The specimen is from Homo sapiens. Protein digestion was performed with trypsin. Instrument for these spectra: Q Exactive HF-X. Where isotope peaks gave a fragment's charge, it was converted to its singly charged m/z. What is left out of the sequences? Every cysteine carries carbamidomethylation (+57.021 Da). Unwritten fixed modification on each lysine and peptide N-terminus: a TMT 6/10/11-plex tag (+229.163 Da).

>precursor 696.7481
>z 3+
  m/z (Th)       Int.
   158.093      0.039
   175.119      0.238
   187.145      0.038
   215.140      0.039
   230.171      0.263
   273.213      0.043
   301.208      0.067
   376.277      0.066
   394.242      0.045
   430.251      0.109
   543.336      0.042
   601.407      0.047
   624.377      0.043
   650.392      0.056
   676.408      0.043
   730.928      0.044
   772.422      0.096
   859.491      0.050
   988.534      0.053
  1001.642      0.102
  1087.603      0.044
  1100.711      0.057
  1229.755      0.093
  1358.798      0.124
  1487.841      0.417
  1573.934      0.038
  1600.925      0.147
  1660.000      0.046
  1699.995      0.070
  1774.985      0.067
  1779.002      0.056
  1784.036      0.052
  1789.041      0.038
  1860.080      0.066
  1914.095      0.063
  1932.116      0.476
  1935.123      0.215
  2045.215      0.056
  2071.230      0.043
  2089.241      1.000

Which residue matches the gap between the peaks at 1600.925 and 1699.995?
Gap of 99.070 observed, consistent with residue mass 99.068 for valine (V).

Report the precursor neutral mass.
2087.222 Da; that is (m/z − 1.00728) times 3.

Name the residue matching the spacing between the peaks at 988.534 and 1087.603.
Taking the difference yields 99.069, in agreement with valine (V), residue mass 99.068.

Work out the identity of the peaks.
175.119 y1 +R
601.407 y5
859.491 y7 +EE
988.534 y8 +E
1087.603 y9 +V
301.208 b1 +A
430.251 b2 +E
543.336 b3 +L
1001.642 b5 +TK
1100.711 b6 +V
1229.755 b7 +E
1358.798 b8 +E
1487.841 b9 +E
1600.925 b10 +I
1699.995 b11 +V
158.093 y1-NH3
273.213 a1
230.171 cleaved tag

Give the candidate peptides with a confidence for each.
AELTKVEEEIVTLR
Est. probability: 0.99

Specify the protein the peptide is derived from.
Tumor protein D54 (TPD52L2, O43399), residues 51 to 64.

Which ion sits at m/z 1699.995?
m/z 1699.995 represents b11, namely the first 11 residues (AELTKVEEEIV), charge 1+.